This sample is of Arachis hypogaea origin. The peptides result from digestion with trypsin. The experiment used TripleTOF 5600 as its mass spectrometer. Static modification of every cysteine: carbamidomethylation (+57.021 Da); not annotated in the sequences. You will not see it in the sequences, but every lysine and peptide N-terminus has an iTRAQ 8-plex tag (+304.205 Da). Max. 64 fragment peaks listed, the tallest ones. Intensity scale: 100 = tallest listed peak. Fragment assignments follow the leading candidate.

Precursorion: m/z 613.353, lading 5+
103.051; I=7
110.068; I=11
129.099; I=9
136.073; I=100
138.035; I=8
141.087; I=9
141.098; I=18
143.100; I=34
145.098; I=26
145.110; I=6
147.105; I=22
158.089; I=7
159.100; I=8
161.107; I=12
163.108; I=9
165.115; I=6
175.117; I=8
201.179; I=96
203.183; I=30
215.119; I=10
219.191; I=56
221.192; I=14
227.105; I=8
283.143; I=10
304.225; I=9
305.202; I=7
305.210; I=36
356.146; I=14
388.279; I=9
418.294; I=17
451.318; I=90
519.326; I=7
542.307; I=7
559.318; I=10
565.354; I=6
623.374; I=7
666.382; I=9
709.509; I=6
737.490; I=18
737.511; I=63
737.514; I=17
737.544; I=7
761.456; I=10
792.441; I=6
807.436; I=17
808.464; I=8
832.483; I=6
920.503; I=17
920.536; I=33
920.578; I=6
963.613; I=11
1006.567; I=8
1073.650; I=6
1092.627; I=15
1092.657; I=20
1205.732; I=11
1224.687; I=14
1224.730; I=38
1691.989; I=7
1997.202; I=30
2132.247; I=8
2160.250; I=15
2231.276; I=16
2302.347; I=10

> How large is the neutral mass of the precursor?
Neutral mass = 5 × (m/z − 1.00728) = 3061.729 Da.

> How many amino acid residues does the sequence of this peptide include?
Length: 15 residues.

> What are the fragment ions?
y1: 451.318
y3: 761.456
y4: 832.483
b1: 737.514
b3: 963.613
b4: 1092.657
b5: 1205.732
b8+++: 623.374
b9: 1997.202
b9+++: 666.382
b10: 2160.250
b11: 2231.276
b12: 2302.347
y10-H2O++: 920.503
a1: 709.509
a10: 2132.247
int PEE: 356.146
int TKEE: 792.441
Imm-Y: 136.073

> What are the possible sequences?
KPEEITKEEYAAFYK
Posterior probability: 0.99

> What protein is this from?
Histidine kinase/HSP90-like ATPase domain-containing protein (Ahy_A07g031110, A0A445C2X2), residues 271 to 285; the same sequence is also encoded elsewhere (other genes: 1).